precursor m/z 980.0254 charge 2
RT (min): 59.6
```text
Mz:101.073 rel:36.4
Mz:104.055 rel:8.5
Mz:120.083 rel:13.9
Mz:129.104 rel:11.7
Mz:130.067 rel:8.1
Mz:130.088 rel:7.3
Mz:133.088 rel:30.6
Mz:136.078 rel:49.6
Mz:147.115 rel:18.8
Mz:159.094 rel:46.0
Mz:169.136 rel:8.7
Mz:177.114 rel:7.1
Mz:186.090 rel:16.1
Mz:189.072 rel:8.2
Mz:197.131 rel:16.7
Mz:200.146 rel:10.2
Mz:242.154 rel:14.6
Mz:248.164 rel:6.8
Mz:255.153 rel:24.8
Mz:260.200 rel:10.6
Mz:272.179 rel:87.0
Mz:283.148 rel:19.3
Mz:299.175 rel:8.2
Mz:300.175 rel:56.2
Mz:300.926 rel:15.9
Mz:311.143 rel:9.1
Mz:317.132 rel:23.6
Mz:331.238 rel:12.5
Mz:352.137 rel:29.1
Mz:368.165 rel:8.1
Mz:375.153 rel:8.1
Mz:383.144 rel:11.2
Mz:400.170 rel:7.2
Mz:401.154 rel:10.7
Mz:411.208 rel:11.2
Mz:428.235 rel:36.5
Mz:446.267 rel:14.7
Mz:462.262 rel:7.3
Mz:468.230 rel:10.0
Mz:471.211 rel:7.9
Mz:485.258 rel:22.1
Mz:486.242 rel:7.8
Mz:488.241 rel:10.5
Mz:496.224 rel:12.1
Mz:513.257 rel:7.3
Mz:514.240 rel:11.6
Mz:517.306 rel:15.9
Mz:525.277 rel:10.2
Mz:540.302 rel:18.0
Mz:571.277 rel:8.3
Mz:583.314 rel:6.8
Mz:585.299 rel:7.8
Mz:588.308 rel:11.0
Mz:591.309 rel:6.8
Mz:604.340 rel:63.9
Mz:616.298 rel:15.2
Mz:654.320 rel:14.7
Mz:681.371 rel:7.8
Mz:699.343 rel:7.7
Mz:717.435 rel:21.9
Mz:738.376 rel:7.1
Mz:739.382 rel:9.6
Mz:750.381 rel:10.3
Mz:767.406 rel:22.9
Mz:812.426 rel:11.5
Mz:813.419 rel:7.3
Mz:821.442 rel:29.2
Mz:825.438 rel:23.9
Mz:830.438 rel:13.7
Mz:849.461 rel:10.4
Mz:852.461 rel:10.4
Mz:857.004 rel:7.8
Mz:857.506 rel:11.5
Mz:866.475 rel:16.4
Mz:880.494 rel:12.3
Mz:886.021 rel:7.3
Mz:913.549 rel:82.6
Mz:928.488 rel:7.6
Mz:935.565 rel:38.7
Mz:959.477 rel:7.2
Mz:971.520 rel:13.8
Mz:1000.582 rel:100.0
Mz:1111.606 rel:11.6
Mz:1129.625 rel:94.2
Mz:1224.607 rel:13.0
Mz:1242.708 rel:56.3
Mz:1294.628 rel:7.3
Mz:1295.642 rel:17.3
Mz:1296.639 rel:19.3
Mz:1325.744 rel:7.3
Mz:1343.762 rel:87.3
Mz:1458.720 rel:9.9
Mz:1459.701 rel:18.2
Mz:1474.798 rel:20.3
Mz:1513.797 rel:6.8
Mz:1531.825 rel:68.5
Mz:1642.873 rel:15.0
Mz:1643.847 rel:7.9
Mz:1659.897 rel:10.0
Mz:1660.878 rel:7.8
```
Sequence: WLQGMTLESPVISADALK
Probability correct: 90%
Chemical formula: C88H143N21O27S
Cleavages seen: 14 of 17
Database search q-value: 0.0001
From protein: D-alanine--D-alanine ligase (ddl, A0A5F0MGW6)
Protein's organism: Carnobacterium divergens
Explained peaks:
| m/z | ion |
|---|---|
| 147.115 | y1+ |
| 260.200 | y2+ |
| 331.238 | y3+ |
| 446.267 | y4+ |
| 517.306 | y5+ |
| 604.340 | y6+ |
| 913.549 | y9+ |
| 1000.582 | y10+ |
| 1129.625 | y11+ |
| 1242.708 | y12+ |
| 1343.762 | y13+ |
| 1474.798 | y14+ |
| 1531.825 | y15+ |
| 1659.897 | y16+ |
| 300.175 | b2+ |
| 428.235 | b3+ |
| 485.258 | b4+ |
| 616.298 | b5+ |
| 830.438 | b7+ |
| 959.477 | b8+ |
| 1513.797 | b14+ |
| 129.104 | y1-H2O+ |
| 130.088 | y1-NH3+ |
| 1111.606 | y11-H2O+ |
| 1325.744 | y13-H2O+ |
| 1642.873 | y16-NH3+ |
| 821.442 | y16-H2O++ |
| 411.208 | b3-NH3+ |
| 468.230 | b4-NH3+ |
| 699.343 | b6-H2O+ |
| 812.426 | b7-H2O+ |
| 272.179 | a2+ |
| 588.308 | a5+ |
| 971.520 | prec-NH3++ |
| 169.136 | PV-CO internal |
| 186.090 | QG internal |
| 197.131 | PV internal |
| 242.154 | LQ internal |
| 299.175 | LQG internal |
| 317.132 | QGM internal |
| 583.314 | PVISAD internal |
| 101.073 | imm Q |
| 104.055 | imm M |
| 159.094 | imm W |
Likely co-fragmented peptide: MGYFYADQELFEDVTK (2+, m/z 978.45): b2+ 189.072, y2+ 248.164, b3+ 352.137, y4+ 462.262, y5+ 591.309, y6+ 738.376, y11+ 1294.628

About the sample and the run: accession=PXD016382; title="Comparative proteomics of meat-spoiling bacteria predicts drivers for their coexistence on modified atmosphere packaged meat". Sample details: material: bacterial cells; medium: meat simulation medium; time: exponential growth phase. Enzyme: trypsin. Spectra were acquired by HCD fragmentation; the instrument was Q Exactive HF-X.